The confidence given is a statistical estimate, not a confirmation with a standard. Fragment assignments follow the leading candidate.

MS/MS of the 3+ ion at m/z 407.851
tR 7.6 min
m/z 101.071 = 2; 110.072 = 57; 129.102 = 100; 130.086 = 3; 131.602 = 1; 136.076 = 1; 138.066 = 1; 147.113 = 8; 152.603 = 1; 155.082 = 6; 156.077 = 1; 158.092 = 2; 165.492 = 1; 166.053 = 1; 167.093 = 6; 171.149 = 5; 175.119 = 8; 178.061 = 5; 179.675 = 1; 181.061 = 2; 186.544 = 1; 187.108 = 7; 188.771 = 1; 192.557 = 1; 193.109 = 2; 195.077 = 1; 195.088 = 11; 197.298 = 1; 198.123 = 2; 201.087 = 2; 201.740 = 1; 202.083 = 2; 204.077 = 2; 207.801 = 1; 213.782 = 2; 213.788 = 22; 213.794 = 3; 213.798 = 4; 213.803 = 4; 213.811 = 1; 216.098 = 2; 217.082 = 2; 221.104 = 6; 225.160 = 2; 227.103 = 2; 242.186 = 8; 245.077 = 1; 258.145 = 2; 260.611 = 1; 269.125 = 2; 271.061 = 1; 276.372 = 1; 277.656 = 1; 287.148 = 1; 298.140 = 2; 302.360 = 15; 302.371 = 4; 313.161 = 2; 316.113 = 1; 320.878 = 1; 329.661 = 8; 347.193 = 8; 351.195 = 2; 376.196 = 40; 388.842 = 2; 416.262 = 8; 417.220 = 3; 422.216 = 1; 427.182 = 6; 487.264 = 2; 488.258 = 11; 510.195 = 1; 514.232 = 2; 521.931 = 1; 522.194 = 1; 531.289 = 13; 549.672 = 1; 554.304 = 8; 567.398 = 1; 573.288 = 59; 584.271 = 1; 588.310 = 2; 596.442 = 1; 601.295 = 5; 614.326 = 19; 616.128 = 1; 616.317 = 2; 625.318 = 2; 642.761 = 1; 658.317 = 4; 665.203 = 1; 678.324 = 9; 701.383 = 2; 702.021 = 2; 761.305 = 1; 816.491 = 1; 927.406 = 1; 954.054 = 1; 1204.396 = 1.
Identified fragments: 101.071 (Imm-Q), 110.072 (Imm-H), 158.092 (y(1)-NH3), 167.093 (a(2)), 175.119 (y(1)), 195.088 (b(2)), 313.161 (y(5)(2+)), 388.842 (y(10)(3+)), 417.220 (y(3)), 488.258 (y(4)), 510.195 (b(5)), 514.232 (y(9)(2+)), 625.318 (y(5))
What it could be:
  GHDEASHAQNR [0.70]
Measured neutral mass: 1220.531 Da

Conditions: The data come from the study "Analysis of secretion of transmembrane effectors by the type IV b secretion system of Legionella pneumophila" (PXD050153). Taxonomy: Legionella pneumophila. The proteins had been digested by trypsin. Spectra from Q Exactive, fragmentation method HCD.